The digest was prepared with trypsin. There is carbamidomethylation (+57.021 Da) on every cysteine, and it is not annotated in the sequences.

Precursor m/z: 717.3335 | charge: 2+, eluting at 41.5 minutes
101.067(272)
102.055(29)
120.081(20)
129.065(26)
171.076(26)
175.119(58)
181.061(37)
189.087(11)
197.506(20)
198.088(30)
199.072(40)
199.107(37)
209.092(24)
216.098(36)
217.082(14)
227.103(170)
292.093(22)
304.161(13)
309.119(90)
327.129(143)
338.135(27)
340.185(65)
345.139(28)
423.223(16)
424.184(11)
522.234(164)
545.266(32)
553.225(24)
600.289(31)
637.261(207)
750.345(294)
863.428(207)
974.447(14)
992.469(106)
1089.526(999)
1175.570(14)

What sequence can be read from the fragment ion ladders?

The precursor at m/z 717.3335, charge 2+, has a neutral mass of 1432.652 Da.

Reading the y ions from the C-terminus, with water plus a proton (19.018) as the start:
y1 175.119: +156.101 = R
y2 304.161: +129.042 = E
y4 522.234: +218.073 = maybe A + M(+15.99), or M + S; order not shown
y5 637.261: +115.027 = D
y6 750.345: +113.084 = L/I
y7 863.428: +113.083 = L/I
y8 992.469: +129.041 = E
y9 1089.526: +97.057 = P
Between the last y ion and the whole peptide (MH+): 344.13 = a gap of unknown composition

b ions read from the N-terminal end; the starting point is a proton (1.007):
b2 217.082: +216.075 = maybe D + T, or E + S; order not shown
b3 345.139: +128.057 = Q

Result: {216.075}QPELLD{218.073}ER, incomplete where a mass is shown. Any L could be I.

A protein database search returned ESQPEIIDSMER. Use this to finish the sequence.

216.075: ES, 216.075 by calculation
218.073: SM, 218.073 by calculation
Whole peptide: calculated 1432.650 Da, measured 1432.652.

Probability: 0.99
Peak labels: 102.055 -> a1, 175.119 -> y1, 189.087 -> a2, 198.088 -> int. SQ-H2O, 199.072 -> b2-H2O, 199.107 -> int. PE-CO, 209.092 -> int. PE-H2O, 216.098 -> int. SQ, 217.082 -> b2, 227.103 -> int. PE, 304.161 -> y2, 327.129 -> b3-H2O, 340.185 -> int. PEI, 345.139 -> b3, 424.184 -> b4-H2O, 522.234 -> y4, 545.266 -> y9 2+, 553.225 -> b5-H2O, 600.289 -> y10-H2O 2+, 637.261 -> y5, 750.345 -> y6, 863.428 -> y7, 992.469 -> y8, 1089.526 -> y9